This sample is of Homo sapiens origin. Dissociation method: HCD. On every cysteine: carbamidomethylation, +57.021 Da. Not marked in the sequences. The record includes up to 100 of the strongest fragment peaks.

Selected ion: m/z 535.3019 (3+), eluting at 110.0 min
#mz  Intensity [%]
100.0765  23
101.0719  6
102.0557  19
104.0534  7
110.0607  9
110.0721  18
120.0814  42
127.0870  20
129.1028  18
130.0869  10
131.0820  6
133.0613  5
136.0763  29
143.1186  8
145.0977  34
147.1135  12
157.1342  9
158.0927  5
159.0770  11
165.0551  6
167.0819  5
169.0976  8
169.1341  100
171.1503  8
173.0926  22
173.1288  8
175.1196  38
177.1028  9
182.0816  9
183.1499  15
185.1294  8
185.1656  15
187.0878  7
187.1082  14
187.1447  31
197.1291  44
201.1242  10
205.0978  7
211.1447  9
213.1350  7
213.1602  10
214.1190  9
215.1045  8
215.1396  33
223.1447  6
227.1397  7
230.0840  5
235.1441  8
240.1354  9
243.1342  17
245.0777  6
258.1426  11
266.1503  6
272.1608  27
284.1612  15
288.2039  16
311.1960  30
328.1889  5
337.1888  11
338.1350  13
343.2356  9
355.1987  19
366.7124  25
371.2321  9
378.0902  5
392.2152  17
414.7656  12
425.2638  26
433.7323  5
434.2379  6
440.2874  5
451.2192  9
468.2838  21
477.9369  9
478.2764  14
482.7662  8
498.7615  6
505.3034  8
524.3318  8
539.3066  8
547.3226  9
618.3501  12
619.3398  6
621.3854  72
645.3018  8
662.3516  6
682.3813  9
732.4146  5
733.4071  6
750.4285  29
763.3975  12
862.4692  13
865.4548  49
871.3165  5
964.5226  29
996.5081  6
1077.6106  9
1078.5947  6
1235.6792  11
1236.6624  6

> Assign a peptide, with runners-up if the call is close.
1. ATPVSALVDEPVHIR | almost certain, 99%

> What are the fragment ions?
- y1, 175.12
- y2, 288.20
- y3, 425.26
- y3(2+), 213.14
- y4, 524.33
- y5, 621.39
- y5(2+), 311.20
- y6, 750.43
- y7, 865.45
- y8, 964.52
- y8(2+), 482.77
- y9, 1077.61
- y9(2+), 539.31
- y11, 1235.68
- y13(3+), 477.94
- b2, 173.09
- y1-NH3, 158.09
- y6-H2O, 732.41
- y6-NH3, 733.41
- y6-H2O(2+), 366.71
- a2, 145.10
- PVS-H2O internal, 266.15
- SAL internal, 272.16
- PVS internal, 284.16
- LVD internal, 328.19
- PVSA internal, 355.20
- VSAL internal, 371.23
- PVSAL internal, 468.28
- Imm-E, 102.06
- Imm-H, 110.07